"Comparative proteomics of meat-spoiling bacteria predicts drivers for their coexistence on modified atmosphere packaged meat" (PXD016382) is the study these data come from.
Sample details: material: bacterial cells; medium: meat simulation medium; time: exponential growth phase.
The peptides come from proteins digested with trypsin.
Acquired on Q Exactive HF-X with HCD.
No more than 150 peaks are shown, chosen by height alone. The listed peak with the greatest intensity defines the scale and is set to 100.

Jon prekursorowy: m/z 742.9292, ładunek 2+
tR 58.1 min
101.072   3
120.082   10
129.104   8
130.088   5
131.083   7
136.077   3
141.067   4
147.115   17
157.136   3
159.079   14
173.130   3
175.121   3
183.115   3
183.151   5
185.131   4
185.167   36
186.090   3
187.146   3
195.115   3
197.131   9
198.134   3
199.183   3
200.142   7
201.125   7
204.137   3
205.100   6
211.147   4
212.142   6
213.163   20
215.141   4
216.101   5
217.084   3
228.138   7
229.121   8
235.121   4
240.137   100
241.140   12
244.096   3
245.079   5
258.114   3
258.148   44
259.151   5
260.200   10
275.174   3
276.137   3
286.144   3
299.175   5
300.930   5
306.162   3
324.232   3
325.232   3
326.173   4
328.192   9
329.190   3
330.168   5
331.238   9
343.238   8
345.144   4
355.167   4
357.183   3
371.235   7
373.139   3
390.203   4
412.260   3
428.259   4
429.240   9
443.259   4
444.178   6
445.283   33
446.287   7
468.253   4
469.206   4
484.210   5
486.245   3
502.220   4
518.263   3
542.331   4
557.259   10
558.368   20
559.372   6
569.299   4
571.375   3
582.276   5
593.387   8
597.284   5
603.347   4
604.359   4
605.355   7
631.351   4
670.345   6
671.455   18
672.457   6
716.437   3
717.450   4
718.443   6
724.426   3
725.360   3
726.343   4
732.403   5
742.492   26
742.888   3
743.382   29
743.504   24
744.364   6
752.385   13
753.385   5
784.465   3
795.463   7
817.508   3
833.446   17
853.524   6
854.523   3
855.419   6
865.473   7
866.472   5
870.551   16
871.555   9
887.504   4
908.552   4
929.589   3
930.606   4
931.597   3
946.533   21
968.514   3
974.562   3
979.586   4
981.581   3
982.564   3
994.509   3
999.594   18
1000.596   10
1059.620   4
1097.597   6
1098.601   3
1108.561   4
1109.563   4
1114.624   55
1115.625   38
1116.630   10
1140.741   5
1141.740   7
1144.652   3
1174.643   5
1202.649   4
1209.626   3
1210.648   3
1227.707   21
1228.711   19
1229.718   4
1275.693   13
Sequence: GTVIDEQALINALK, probability 99%
Modifications: none
Precursor error: +12.9 ppm
Share of listed intensity explained: 60%
Protein match: Hydroxyacid dehydrogenase (KII88_01890, A0AB35FXJ3)
Species: Leuconostoc gelidum
Observed mass: 1483.844 Da
Order not fixed by the main ion series: G1-T2, Q7-A8
Fragment matches: 101.07 -> Q immonium, 129.10 -> y1-H2O, 130.09 -> y1-NH3, 131.08 -> a2, 141.07 -> b2-H2O, 147.12 -> y1, 157.14 -> internal-AL-CO, 159.08 -> b2, 173.13 -> internal-TV-CO, 183.12 -> internal-TV-H2O, 185.13 -> internal-AL, 185.17 -> internal-VI-CO, 186.09 -> internal-NA, 200.14 -> internal-IN-CO, 201.13 -> internal-TV, 213.16 -> internal-VI, 217.08 -> internal-DE-CO, 228.14 -> internal-IN, 229.12 -> internal-ID, 240.14 -> b3-H2O, 241.14 -> b3-H2O M+1, 245.08 -> internal-DE, 258.11 -> internal-EQ, 258.15 -> b3, 259.15 -> b3 M+1, 260.20 -> y2, 299.18 -> internal-INA, 328.19 -> internal-VID, 331.24 -> y3, 343.24 -> a4, 371.24 -> b4, 373.14 -> internal-DEQ, 412.26 -> internal-ALIN, 428.26 -> y4-NH3, 429.24 -> internal-TVID, 444.18 -> internal-DEQA, 445.28 -> y4, 446.29 -> y4 M+1, 468.25 -> b5-H2O, 558.37 -> y5, 559.37 -> y5 M+1, 605.36 -> y11-H2O 2+, 671.46 -> y6, 672.46 -> y6 M+1, 725.36 -> b7-H2O, 726.34 -> b7-NH3, 853.52 -> y8-NH3, 854.52 -> y8-NH3 M+1, 870.55 -> y8, 871.56 -> y8 M+1, 981.58 -> y9-H2O, 982.56 -> y9-NH3, 999.59 -> y9, 1000.60 -> y9 M+1, 1097.60 -> y10-NH3, 1098.60 -> y10-NH3 M+1, 1114.62 -> y10, 1115.63 -> y10 M+1, 1116.63 -> y10 M+2, 1227.71 -> y11, 1228.71 -> y11 M+1, 1229.72 -> y11 M+2
Further peaks fit a co-eluting peptide: FGATNELGIFEMR, charge 2, m/z 742.87; its peaks: 175.12 -> y1, 205.10 -> b2, 276.14 -> b3, 306.16 -> y2, 582.28 -> y4, 752.39 -> y6, 865.47 -> y7, 994.51 -> y8, 1108.56 -> y9